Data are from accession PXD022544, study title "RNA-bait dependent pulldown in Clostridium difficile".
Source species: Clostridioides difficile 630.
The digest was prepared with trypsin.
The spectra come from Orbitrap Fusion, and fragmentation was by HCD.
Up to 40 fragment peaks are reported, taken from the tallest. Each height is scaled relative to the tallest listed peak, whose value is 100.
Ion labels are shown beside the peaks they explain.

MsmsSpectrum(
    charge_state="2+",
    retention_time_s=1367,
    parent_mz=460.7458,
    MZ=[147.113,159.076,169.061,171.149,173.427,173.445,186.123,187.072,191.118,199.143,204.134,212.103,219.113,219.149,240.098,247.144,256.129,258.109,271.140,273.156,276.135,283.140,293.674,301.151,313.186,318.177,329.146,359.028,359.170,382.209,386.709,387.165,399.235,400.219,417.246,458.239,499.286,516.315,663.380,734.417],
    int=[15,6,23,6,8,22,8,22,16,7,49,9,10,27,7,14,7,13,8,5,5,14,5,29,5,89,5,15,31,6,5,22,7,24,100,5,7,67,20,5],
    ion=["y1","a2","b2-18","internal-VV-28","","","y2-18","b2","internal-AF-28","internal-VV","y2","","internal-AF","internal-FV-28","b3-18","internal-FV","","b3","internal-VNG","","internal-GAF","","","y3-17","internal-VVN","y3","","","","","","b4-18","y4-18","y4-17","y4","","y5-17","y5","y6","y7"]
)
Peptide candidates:
* EGAFVVNGK, 99%
Modified residues: none | Elemental formula: C41H65N11O13 | Theoretical neutral mass: 919.4763 Da | Bond coverage: 7 of 8 | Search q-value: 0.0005 | Protein match: Glyceraldehyde-3-phosphate dehydrogenase (gapA, Q181T9) | Residues: 62-70 | Organism: Clostridioides difficile | Measured neutral mass: 919.477 Da | Stretches of unproven order: E1-G2